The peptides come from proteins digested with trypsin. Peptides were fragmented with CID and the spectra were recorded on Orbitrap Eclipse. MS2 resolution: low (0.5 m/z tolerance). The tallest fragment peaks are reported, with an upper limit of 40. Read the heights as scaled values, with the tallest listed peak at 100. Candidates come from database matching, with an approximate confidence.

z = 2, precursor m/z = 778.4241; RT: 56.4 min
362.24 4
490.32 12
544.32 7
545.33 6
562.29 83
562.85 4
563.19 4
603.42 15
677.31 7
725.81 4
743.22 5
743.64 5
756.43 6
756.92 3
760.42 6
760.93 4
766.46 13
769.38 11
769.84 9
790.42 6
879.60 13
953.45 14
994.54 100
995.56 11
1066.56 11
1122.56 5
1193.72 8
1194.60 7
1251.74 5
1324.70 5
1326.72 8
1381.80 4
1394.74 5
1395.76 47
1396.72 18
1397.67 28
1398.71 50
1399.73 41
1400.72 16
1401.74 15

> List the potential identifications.
(tmtpro)-GQIYLDQASTR - 99%

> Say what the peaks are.
y5 (562.29); y6 +D (677.31); y7 +L (790.42); y8 +Y (953.45); y9 +I (1066.56); b1 +(tmtpro)-G (362.24); b2 +Q (490.32); b3 +I (603.42); b4 +Y (766.46); b5 +L (879.60); b6 +D (994.54); b7 +Q (1122.56); b8 +A (1193.72); b10 +ST (1381.80); y5-18 (544.32); p-18^2 (769.38); b6+i (995.56)

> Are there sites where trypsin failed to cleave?
Missed sites: 0.